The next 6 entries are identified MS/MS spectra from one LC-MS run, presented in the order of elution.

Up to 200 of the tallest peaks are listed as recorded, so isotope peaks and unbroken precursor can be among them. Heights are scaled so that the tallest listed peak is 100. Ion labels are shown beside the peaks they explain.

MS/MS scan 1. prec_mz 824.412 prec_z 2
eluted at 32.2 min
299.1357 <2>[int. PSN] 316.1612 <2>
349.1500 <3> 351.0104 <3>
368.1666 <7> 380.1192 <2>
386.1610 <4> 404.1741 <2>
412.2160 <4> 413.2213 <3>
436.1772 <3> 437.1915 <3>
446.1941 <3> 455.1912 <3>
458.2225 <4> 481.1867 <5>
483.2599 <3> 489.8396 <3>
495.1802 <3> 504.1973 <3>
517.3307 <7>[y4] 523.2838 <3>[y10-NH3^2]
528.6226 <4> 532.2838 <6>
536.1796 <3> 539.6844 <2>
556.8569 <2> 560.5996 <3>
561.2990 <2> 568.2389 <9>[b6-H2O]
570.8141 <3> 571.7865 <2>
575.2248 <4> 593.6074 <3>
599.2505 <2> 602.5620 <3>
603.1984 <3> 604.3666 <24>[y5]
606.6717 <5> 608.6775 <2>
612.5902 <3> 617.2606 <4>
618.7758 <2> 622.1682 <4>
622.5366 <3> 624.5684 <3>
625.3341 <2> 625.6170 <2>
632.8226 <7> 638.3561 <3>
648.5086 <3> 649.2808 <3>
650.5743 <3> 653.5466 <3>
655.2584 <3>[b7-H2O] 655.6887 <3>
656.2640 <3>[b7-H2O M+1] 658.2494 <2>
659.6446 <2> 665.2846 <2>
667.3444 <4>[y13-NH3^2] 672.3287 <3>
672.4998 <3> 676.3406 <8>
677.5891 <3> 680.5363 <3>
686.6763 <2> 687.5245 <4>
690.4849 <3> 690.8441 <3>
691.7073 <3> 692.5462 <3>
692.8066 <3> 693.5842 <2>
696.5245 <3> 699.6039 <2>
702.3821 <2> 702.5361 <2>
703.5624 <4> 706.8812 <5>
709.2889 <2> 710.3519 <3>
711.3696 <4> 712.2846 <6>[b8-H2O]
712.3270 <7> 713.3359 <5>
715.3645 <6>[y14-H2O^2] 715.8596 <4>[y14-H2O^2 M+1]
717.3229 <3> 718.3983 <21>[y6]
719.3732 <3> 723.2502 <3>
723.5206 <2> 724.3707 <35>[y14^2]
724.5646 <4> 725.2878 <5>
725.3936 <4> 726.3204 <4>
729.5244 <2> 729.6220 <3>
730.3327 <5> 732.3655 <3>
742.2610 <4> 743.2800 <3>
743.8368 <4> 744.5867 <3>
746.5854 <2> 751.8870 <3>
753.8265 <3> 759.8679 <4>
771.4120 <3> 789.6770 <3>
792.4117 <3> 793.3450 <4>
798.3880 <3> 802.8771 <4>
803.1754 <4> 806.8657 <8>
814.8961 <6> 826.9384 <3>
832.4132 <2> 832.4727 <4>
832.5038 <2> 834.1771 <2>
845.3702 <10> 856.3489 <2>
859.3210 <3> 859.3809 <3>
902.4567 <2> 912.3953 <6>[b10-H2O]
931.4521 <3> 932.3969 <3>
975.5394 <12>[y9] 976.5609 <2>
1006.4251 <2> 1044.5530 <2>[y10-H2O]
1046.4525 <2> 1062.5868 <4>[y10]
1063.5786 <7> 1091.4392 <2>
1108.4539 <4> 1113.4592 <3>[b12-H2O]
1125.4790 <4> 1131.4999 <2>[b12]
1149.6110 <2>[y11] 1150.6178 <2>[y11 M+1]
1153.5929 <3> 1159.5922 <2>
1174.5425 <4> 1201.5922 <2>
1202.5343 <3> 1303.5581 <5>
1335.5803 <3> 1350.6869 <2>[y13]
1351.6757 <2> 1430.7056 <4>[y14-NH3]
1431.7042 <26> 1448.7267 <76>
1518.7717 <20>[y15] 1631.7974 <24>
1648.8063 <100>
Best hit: EAPSNSSGSINSEIKK
Probability correct: 90%
Runners-up: none

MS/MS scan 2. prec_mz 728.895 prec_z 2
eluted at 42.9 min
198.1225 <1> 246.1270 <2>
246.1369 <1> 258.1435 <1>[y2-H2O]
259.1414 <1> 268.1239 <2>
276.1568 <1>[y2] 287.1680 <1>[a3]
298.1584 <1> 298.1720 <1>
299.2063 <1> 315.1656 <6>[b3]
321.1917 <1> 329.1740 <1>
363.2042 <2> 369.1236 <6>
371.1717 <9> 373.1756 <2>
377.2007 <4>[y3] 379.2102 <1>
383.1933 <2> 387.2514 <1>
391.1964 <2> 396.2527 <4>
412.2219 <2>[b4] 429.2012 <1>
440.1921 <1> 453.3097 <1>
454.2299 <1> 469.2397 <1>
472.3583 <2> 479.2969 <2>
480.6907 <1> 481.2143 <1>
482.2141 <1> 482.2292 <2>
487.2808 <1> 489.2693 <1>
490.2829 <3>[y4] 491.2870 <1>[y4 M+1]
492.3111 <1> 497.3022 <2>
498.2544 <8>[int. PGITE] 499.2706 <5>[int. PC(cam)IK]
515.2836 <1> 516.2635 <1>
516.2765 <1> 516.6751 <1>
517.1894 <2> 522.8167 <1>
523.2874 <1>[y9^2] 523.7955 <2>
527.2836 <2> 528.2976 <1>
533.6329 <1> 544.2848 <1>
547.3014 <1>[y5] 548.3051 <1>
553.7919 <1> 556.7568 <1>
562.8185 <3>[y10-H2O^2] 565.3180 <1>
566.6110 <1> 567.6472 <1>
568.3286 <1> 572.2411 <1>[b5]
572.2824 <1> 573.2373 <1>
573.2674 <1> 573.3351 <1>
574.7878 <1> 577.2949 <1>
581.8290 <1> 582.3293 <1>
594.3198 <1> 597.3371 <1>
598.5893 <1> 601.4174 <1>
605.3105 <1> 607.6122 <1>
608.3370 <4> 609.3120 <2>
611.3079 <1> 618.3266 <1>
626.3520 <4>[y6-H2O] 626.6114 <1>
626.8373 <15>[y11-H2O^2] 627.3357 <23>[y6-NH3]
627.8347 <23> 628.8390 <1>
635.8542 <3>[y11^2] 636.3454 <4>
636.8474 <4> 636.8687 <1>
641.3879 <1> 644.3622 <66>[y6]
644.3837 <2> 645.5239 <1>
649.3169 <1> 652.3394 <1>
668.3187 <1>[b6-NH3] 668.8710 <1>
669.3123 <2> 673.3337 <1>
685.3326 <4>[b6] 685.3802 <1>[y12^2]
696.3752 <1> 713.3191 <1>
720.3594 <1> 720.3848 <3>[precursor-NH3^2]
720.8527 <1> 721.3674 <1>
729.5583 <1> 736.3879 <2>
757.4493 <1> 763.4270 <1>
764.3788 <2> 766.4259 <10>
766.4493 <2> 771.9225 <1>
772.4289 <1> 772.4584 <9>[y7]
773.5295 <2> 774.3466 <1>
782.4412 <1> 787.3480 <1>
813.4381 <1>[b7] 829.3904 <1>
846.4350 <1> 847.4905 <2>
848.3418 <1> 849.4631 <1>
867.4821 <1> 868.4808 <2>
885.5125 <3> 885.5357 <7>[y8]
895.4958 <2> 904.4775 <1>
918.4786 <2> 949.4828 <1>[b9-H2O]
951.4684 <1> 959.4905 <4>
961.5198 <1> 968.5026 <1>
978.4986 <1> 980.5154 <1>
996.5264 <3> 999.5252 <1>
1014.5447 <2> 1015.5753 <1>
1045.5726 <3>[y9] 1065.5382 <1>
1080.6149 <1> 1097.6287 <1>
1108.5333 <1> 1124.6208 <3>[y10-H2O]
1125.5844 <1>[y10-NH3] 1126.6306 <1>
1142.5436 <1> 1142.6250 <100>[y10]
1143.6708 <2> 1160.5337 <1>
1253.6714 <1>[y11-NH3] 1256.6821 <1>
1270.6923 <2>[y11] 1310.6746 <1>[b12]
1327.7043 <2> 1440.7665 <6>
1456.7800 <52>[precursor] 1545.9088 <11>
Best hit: SVQPC(cam)IKPGITEK
Probability correct: 99%
Runners-up: none

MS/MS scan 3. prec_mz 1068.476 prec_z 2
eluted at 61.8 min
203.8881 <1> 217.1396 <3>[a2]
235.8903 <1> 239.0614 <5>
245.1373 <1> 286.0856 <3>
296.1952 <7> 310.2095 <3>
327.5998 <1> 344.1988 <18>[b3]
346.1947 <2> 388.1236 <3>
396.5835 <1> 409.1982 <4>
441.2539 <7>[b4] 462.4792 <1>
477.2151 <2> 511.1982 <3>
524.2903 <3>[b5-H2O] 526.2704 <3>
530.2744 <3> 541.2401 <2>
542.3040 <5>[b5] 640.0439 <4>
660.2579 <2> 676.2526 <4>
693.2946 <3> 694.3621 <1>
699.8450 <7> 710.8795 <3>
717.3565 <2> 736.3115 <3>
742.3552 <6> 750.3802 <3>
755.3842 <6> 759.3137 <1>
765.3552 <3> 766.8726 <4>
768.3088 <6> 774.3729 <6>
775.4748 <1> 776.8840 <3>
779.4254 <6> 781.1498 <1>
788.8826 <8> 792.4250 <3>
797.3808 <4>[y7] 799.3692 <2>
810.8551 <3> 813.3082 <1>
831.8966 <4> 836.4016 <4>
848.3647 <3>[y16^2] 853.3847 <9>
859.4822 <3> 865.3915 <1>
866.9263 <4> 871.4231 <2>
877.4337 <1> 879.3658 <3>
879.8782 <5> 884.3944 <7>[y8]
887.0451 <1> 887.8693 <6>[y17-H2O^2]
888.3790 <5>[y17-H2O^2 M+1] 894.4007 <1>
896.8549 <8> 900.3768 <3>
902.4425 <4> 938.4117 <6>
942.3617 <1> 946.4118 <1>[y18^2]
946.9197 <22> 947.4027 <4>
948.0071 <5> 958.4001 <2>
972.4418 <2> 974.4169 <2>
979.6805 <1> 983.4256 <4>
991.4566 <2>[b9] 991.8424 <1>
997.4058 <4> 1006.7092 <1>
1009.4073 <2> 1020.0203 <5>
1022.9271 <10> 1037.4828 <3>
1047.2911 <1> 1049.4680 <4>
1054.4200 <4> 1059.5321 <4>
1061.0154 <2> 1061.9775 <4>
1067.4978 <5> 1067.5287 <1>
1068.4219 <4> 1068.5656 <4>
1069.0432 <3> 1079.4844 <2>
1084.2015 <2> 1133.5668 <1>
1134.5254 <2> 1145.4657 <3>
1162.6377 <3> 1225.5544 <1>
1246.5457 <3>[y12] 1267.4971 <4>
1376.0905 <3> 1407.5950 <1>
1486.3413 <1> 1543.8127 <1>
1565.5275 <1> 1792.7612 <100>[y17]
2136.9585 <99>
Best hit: MIVPTSTC(cam)TSSSSGSLDDYK
Probability correct: 90%
Runners-up: none

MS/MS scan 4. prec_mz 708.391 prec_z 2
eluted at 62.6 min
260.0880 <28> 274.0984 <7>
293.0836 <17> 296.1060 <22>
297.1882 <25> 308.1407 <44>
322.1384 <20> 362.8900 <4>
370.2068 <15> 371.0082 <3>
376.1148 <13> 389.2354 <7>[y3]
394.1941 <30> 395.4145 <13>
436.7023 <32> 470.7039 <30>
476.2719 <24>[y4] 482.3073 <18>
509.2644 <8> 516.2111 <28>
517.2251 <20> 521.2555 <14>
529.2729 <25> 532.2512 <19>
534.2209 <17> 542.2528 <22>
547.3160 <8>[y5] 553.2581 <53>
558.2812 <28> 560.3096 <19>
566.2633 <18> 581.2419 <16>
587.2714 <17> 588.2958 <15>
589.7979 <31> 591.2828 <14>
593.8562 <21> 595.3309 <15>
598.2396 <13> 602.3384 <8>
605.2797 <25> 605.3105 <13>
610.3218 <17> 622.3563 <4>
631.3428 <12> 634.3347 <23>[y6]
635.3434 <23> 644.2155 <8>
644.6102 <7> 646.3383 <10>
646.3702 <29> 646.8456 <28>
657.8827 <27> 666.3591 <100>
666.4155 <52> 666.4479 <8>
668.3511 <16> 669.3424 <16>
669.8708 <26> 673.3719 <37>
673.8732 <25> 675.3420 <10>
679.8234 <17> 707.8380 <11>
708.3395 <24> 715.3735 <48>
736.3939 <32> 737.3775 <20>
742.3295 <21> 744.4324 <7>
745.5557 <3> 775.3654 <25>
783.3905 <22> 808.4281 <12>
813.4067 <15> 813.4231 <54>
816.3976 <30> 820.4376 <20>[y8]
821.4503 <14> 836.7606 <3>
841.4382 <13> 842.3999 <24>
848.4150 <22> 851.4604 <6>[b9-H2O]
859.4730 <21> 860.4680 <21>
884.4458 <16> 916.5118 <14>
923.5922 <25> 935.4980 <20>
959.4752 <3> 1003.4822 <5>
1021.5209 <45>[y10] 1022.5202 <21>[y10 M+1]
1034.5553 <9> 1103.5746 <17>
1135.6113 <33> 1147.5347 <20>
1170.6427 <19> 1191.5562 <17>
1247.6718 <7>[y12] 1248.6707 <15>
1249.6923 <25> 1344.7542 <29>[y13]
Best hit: APLISNSVSASLEK
Probability correct: 90%
Runners-up: none

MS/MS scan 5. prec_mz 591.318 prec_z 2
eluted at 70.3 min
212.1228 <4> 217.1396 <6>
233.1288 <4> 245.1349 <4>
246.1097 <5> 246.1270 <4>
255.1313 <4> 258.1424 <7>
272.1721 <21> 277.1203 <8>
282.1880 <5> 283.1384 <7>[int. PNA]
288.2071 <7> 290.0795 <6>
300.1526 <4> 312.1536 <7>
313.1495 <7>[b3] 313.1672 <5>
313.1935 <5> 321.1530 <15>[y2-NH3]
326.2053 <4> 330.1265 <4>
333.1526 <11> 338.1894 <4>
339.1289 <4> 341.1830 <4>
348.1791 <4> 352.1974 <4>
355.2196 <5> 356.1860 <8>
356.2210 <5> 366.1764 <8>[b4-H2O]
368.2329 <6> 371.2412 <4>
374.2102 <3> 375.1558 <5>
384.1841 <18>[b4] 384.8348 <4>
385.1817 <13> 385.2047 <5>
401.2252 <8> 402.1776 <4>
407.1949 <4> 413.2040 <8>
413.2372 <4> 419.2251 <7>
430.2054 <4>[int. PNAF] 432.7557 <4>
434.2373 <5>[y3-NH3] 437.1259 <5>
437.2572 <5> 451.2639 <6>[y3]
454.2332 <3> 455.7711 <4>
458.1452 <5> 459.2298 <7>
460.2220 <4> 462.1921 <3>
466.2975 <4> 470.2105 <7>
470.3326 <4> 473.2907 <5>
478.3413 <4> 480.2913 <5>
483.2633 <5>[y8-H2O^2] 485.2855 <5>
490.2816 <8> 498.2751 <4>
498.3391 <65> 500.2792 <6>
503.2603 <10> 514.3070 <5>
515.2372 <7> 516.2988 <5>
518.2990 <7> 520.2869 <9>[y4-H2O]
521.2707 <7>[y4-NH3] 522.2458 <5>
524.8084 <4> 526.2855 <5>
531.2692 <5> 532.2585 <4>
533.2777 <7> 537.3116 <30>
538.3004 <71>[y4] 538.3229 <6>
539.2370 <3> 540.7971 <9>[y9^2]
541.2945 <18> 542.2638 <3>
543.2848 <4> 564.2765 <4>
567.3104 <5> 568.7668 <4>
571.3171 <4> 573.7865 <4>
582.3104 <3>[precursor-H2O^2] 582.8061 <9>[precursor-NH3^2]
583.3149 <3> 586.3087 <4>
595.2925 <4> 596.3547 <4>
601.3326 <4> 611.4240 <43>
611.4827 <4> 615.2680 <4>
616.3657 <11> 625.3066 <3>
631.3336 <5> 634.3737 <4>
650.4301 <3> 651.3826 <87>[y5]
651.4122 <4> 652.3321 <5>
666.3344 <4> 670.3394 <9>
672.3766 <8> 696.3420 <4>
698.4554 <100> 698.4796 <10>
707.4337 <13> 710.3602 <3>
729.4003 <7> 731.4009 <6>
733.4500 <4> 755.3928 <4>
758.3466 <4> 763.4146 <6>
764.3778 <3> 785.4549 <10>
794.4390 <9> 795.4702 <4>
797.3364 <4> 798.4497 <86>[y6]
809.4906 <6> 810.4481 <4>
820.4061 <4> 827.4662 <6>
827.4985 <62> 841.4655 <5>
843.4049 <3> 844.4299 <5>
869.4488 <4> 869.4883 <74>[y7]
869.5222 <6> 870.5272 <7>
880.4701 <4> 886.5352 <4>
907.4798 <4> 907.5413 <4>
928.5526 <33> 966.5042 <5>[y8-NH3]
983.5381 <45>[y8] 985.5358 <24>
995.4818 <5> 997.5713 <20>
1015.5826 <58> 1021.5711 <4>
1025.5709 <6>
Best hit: TPNAFISLYR
Probability correct: 99%
Runners-up: none

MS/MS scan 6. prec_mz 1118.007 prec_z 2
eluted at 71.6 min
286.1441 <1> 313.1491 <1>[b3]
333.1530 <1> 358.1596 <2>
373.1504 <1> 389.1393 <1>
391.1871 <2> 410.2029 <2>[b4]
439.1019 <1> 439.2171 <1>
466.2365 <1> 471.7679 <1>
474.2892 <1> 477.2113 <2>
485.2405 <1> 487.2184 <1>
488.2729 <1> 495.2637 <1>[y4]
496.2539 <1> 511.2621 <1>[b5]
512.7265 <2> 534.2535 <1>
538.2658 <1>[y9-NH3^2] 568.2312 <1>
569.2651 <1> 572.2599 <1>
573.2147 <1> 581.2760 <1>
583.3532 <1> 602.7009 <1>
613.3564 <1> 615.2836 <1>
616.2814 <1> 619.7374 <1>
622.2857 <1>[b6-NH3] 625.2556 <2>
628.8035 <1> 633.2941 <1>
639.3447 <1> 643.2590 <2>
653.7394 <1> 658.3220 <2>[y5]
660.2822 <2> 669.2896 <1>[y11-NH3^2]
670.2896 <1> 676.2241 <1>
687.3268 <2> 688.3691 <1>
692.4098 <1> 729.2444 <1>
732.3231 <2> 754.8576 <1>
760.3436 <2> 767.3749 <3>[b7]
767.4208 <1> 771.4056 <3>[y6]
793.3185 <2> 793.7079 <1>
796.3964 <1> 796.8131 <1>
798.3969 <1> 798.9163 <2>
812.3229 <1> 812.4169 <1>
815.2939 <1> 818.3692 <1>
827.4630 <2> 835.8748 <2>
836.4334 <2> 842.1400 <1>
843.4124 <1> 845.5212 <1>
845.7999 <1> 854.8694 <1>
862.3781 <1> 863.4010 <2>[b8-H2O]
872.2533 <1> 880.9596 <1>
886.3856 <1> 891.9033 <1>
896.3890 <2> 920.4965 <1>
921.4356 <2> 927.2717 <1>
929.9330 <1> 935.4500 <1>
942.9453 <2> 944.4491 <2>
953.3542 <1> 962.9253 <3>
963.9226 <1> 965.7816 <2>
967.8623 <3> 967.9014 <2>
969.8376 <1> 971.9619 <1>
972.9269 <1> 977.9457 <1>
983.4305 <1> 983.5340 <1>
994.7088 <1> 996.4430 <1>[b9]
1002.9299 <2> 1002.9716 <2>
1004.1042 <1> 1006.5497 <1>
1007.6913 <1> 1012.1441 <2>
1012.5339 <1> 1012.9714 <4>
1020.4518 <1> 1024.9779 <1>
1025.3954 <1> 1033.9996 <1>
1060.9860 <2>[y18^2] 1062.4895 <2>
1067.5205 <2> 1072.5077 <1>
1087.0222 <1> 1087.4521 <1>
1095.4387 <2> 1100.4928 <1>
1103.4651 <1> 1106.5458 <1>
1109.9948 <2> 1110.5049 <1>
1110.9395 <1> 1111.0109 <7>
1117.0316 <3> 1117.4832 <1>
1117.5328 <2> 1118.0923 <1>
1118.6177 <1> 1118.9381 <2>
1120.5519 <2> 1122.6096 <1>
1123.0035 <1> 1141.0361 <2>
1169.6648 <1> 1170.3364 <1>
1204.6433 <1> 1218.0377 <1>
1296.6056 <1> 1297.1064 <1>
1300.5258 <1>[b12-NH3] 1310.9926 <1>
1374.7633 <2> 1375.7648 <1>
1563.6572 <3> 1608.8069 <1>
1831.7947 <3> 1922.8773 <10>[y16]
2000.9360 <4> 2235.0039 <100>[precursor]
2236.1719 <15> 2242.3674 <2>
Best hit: NPTPTQQNDM(ox)SSFLYNFSK
Probability correct: 90%
Runners-up: none

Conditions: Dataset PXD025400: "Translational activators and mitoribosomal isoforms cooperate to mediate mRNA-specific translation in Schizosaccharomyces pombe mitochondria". Biological source: Schizosaccharomyces pombe 927. Anti-cMyc immunoprecipitation from mitochondria (Mg2+), short SDS-PAGE migration, Coomassie staining, in-gel trypsin digestion; nanoElute C18 Aurora column 100 min gradient, timsTOF Pro PASEF DDA, m/z 100-1700. Experimental condition: material: mitochondria; extract: anti-cMyc immunoprecipitate. Proteolysis: trypsin. Data acquired on timsTOF Pro.